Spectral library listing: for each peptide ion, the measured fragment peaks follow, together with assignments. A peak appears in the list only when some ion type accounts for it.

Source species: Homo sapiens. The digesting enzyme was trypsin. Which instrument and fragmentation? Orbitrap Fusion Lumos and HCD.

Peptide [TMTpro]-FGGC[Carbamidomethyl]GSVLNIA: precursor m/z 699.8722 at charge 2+
MZ:120.081 | intensity:30 | ann:immonium F
MZ:203.139 | intensity:14 | ann:y2
MZ:305.214 | intensity:27 | ann:cleaved tag
MZ:452.283 | intensity:22 | ann:b1
MZ:509.305 | intensity:17 | ann:b2
MZ:566.326 | intensity:31 | ann:b3
MZ:726.356 | intensity:24 | ann:b4
MZ:783.378 | intensity:29 | ann:b5
MZ:784.381 | intensity:30 | ann:b5 M+1
MZ:842.415 | intensity:16 | ann:a6
MZ:843.418 | intensity:17 | ann:a6 M+1
MZ:852.399 | intensity:94 | ann:b6-H2O
MZ:870.410 | intensity:100 | ann:b6
MZ:941.483 | intensity:14 | ann:a7
MZ:951.466 | intensity:15 | ann:b7-H2O
MZ:969.478 | intensity:58 | ann:b7
MZ:1082.561 | intensity:13 | ann:b8
MZ:1196.601 | intensity:11 | ann:b9
Confidence: 0.99

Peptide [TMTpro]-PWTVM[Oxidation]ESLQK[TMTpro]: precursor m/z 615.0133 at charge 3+
MZ:247.111 | intensity:6 | ann:VM[Oxidation] internal
MZ:249.090 | intensity:6 | ann:M[Oxidation]E-CO internal
MZ:259.075 | intensity:12 | ann:M[Oxidation]E-H2O internal
MZ:277.085 | intensity:32 | ann:M[Oxidation]E internal
MZ:281.679 | intensity:12 | ann:y2-NH3^2+
MZ:290.193 | intensity:4 | ann:y2^2+
MZ:305.214 | intensity:18 | ann:cleaved tag
MZ:346.107 | intensity:21 | ann:M[Oxidation]ES-H2O internal
MZ:364.117 | intensity:8 | ann:M[Oxidation]ES internal
MZ:376.153 | intensity:4 | ann:VM[Oxidation]E internal
MZ:451.320 | intensity:100 | ann:y1
MZ:560.350 | intensity:6 | ann:a2
MZ:561.367 | intensity:9 | ann:y2-H2O
MZ:562.352 | intensity:38 | ann:y2-NH3
MZ:579.378 | intensity:79 | ann:y2
MZ:588.346 | intensity:34 | ann:b2
MZ:661.399 | intensity:7 | ann:a3
MZ:671.383 | intensity:45 | ann:b3-H2O
MZ:689.394 | intensity:81 | ann:b3
MZ:692.462 | intensity:32 | ann:y3
MZ:760.467 | intensity:9 | ann:a4
MZ:762.470 | intensity:4 | ann:y4-NH3
MZ:770.451 | intensity:29 | ann:b4-H2O
MZ:779.494 | intensity:19 | ann:y4
MZ:788.462 | intensity:83 | ann:b4
MZ:871.497 | intensity:7 | ann:b5-CH4SO
MZ:890.525 | intensity:7 | ann:y5-H2O
MZ:908.536 | intensity:14 | ann:y5
MZ:935.496 | intensity:15 | ann:b5
MZ:991.573 | intensity:5 | ann:y6-CH4SO
MZ:1000.541 | intensity:4 | ann:b6-CH4SO
MZ:1055.570 | intensity:4 | ann:y6
MZ:1064.539 | intensity:7 | ann:b6
MZ:1087.572 | intensity:4 | ann:b7-CH4SO
MZ:1133.560 | intensity:13 | ann:b7-H2O
MZ:1151.571 | intensity:8 | ann:b7
Confidence: 0.99

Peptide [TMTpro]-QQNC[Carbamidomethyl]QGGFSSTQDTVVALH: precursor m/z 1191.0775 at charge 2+
MZ:110.071 | intensity:24 | ann:immonium H
MZ:120.081 | intensity:5 | ann:immonium F
MZ:156.077 | intensity:100 | ann:y1
MZ:244.093 | intensity:3 | ann:QD internal
MZ:251.150 | intensity:4 | ann:y2-H2O
MZ:269.161 | intensity:21 | ann:y2
MZ:322.188 | intensity:3 | ann:y3-H2O
MZ:327.131 | intensity:5 | ann:TQD-H2O internal
MZ:340.198 | intensity:28 | ann:y3
MZ:345.141 | intensity:5 | ann:TQD internal
MZ:432.173 | intensity:3 | ann:STQD internal
MZ:433.274 | intensity:20 | ann:b1
MZ:439.267 | intensity:14 | ann:y4
MZ:538.336 | intensity:5 | ann:y5
MZ:561.333 | intensity:16 | ann:b2
MZ:639.380 | intensity:4 | ann:y6
MZ:675.376 | intensity:19 | ann:b3
MZ:807.414 | intensity:6 | ann:a4
MZ:835.408 | intensity:12 | ann:b4
MZ:963.467 | intensity:38 | ann:b5
MZ:1020.488 | intensity:18 | ann:b6
MZ:1077.509 | intensity:26 | ann:b7
MZ:1182.564 | intensity:4 | ann:parent-NH3^2+
MZ:1196.583 | intensity:7 | ann:a8
MZ:1224.580 | intensity:38 | ann:b8
MZ:1293.595 | intensity:7 | ann:b9-H2O
MZ:1311.612 | intensity:31 | ann:b9
MZ:1380.630 | intensity:6 | ann:b10-H2O
MZ:1398.643 | intensity:17 | ann:b10
MZ:1481.685 | intensity:4 | ann:b11-H2O
MZ:1482.675 | intensity:8 | ann:b11-NH3
MZ:1499.689 | intensity:12 | ann:b11
MZ:1627.747 | intensity:6 | ann:b12
MZ:1742.778 | intensity:13 | ann:b13
MZ:1843.821 | intensity:6 | ann:b14
Confidence: 0.99